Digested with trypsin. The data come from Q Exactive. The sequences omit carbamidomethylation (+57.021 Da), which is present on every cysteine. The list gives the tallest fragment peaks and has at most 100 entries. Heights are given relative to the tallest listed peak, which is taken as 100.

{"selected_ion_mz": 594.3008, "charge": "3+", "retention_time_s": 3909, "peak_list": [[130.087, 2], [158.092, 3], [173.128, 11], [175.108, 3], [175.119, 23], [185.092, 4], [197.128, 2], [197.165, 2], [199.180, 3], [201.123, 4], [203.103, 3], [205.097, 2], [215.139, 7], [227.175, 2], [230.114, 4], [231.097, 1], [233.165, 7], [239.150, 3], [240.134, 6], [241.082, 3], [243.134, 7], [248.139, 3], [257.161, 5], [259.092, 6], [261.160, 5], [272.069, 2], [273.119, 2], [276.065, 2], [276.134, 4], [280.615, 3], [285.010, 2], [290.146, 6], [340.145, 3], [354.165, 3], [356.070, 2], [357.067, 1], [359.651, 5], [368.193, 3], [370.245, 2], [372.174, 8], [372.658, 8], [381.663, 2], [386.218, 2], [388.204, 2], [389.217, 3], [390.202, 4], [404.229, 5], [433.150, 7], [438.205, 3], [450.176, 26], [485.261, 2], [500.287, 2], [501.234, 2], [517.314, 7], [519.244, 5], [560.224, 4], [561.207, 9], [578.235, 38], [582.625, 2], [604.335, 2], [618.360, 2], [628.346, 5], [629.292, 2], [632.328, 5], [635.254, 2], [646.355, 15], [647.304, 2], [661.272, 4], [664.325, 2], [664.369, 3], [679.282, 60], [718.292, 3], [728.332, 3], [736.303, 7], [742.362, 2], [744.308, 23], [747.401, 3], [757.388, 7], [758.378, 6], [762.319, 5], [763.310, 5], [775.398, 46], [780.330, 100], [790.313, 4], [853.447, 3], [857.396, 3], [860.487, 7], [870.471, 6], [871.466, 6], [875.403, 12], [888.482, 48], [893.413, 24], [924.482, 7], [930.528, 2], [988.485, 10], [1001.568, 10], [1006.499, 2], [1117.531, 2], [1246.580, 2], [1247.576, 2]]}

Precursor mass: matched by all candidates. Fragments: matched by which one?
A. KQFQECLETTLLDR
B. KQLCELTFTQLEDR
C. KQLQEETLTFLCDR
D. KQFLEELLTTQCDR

Option D, KQFLEELLTTQCDR.

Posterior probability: 0.99
Fragment annotation: 780.330 -> y6; 679.282 -> y5; 888.482 -> b7; 775.398 -> b6; 578.235 -> y4; 450.176 -> y3; 893.413 -> y7; 175.119 -> y1; 646.355 -> b5; 875.403 -> y7-H2O; 988.485 -> y8-H2O; 1001.568 -> b8; 561.207 -> y4-NH3; 372.174 -> int LEE; 757.388 -> b6-H2O; 517.314 -> b4; 215.139 -> int LT; 433.150 -> y3-NH3; 243.134 -> int LE; 233.165 -> int FL-CO; 860.487 -> a7; 259.092 -> int EE; 758.378 -> b6-NH3; 290.146 -> y2; 240.134 -> b2-NH3; 870.471 -> b7-H2O; 628.346 -> b5-H2O; 762.319 -> y6-H2O; 261.160 -> int FL; 519.244 -> int FLEE; 257.161 -> b2; 763.310 -> y6-NH3; 404.229 -> b3; 560.224 -> y4-H2O; 390.202 -> int FLE; 276.134 -> int QF; 185.092 -> int TT-H2O; 230.114 -> int TQ; 661.272 -> y5-H2O; 389.217 -> int QFL; 280.615 -> y4-H2O(2+); 241.082 -> int EE-H2O; 239.150 -> b2-H2O; 199.180 -> int LL-CO; 158.092 -> y1-NH3; 438.205 -> y7-H2O(2+); 175.108 -> int TT-CO; 354.165 -> int LEE-H2O; 747.401 -> a6; 248.139 -> int QF-CO; 203.103 -> int TT; 340.145 -> y5(2+); 485.261 -> int LEEL; 273.119 -> y2-NH3; 1006.499 -> y8; 500.287 -> b4-NH3; 197.128 -> int LT-H2O; 1117.531 -> y9-H2O; 386.218 -> b3-H2O; 276.065 -> int CD; 1247.576 -> y10-H2O 13C; 1246.580 -> y10-H2O; 227.175 -> int LL; 618.360 -> a5; 381.663 -> y6-H2O(2+); 388.204 -> b6(2+); 231.097 -> int EE-CO